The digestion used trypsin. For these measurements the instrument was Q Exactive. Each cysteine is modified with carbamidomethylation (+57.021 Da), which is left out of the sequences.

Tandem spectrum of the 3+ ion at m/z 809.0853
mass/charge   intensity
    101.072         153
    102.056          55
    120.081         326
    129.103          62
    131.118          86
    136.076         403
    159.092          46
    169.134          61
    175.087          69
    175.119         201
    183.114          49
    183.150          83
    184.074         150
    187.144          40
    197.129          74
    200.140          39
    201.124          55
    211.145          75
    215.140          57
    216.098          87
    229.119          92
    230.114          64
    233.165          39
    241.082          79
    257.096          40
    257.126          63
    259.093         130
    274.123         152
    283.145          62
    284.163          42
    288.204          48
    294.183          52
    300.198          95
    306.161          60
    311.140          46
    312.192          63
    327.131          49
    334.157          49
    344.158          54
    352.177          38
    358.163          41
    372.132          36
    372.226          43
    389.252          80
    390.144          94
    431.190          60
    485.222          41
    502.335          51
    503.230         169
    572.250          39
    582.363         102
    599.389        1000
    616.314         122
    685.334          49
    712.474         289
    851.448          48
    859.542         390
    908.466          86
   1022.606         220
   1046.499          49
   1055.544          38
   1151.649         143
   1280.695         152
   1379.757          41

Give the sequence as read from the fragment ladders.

At charge 3+, a precursor m/z of 809.0853 gives a neutral mass of 2424.234 Da.

y ladder, starting at 19.018 for water plus a proton, read from the C-terminus:
y1 175.119: +156.101 = R
y2 288.204: +113.085 = L/I
y3 389.252: +101.048 = T
y4 502.335: +113.083 = L/I
y5 599.389: +97.054 = P
y6 712.474: +113.085 = L/I
y7 859.542: +147.068 = F
y8 1022.606: +163.064 = Y
y9 1151.649: +129.043 = E
y10 1280.695: +129.046 = E
y11 1379.757: +99.062 = V
Step from the final y ion to the whole peptide (MH+): 1045.48 = a stretch of undetermined residues

With a proton (1.007) as the starting point, the b ladder from the N-terminus reads:
b2 274.123: +273.116 = a gap that could be C(+57.02) + L/I, or S + W
b4 503.230: +229.107 = a gap that could be Q + T
b5 616.314: +113.084 = L/I
b 1046.499: +430.185 = a stretch of undetermined residues

These steps get as far as (273.116 Da)(229.107 Da)L(430.185 Da)VEEYFLPLTLR, leaving the gaps open. Each L may be isoleucine.

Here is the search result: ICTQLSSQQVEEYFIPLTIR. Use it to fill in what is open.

273.116 Da is IC(cam), whose residues add up to 273.115.
229.107 Da is TQ, whose residues add up to 229.106.
430.185 Da is SSQQ, whose residues add up to 430.181.
Whole peptide: calculated 2424.236 Da, measured 2424.234.

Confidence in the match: near certain
Assigned peaks: 175.119 (y1 +R); 288.204 (y2 +I); 389.252 (y3 +T); 502.335 (y4 +L); 599.389 (y5 +P); 300.198 (y5++); 712.474 (y6 +I); 859.542 (y7 +F); 1022.606 (y8 +Y); 1151.649 (y9 +E); 1280.695 (y10 +E); 1379.757 (y11 +V); 274.123 (b2 +IC); 503.230 (b4 +TQ); 616.314 (b5 +L); 1046.499 (b9); 372.226 (y3-NH3); 582.363 (y5-NH3); 485.222 (b4-H2O); 685.334 (b6-H2O); 183.114 (int(LS-H2O)); 183.150 (int(IP-CO)); 187.144 (int(LT-CO)); 197.129 (int(LT-H2O)); 201.124 (int(LS)); 211.145 (int(IP)); 215.140 (int(LT)); 216.098 (int(SQ)); 229.119 (int(VE)); 230.114 (int(TQ)); 241.082 (int(EE-H2O)); 257.126 (int(QQ)); 259.093 (int(EE)); 283.145 (int(YF-CO)); 294.183 (int(PLT-H2O)); 311.140 (int(YF)); 312.192 (int(PLT)); 344.158 (int(SQQ)); 358.163 (int(VEE)); 372.132 (int(CTQ-H2O)); 390.144 (int(CTQ)); 431.190 (int(SSQQ)); 101.072 (immonium Q); 102.056 (immonium E); 120.081 (immonium F); 136.076 (immonium Y)